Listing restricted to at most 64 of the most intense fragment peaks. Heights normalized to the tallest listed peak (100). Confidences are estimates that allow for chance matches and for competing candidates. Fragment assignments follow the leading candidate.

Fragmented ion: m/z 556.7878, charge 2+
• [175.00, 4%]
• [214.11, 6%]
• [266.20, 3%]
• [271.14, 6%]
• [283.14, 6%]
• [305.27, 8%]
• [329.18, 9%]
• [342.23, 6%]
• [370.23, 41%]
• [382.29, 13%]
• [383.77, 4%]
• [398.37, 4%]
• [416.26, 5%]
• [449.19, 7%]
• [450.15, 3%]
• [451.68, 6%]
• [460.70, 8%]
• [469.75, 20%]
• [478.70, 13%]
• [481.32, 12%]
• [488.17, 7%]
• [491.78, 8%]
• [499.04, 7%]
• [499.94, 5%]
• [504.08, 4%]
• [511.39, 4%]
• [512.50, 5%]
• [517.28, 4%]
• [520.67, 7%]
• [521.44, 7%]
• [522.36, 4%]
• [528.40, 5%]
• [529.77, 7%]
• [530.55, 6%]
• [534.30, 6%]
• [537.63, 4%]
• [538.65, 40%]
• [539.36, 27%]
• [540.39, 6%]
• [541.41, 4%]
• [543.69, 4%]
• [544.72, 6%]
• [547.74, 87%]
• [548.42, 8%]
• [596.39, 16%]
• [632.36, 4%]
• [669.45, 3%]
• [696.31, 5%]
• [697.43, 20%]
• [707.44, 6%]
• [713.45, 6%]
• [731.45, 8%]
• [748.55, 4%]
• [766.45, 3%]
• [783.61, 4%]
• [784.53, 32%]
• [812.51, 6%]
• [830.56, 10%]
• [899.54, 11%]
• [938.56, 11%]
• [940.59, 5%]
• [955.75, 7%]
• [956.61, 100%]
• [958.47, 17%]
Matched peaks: y9 at 956.61; prec-H2O^2 at 547.74; y7 at 784.53; y6 at 697.43; y9-H2O^2 at 469.75; b10 at 958.47; y5 at 596.39; y9^2 at 478.70; y3 at 382.29; y4 at 481.32; y8 at 899.54; y9-H2O at 938.56; b9 at 830.56; b4 at 329.18; b8 at 731.45; y2 at 283.14; b9-H2O at 812.51; b8-H2O at 713.45; b3 at 214.11; b5 at 416.26; b6 at 517.28; b7 at 632.36; y7-H2O at 766.45; y2-NH3 at 266.20
ID: GVGDSTDVVQK[+8.0142] (secure)
Molecular formula: C39[13C]6H77N11[15N]2O19
Monoisotopic mass: 1111.5601 Da
Precursor mass error: +0.9 ppm
Protein match: Histidine--tRNA ligase (hisS, A6QHH3)
Position in protein: 52-62
Protein's organism: Staphylococcus aureus
Order not shown by the fragments: G1-V2

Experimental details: Sample from Staphylococcus aureus subsp. aureus str. Newman. Proteins were cut into peptides with trypsin. MS2 fragmentation method: CID. Fragments were measured at unit resolution, so match them within 0.5 m/z.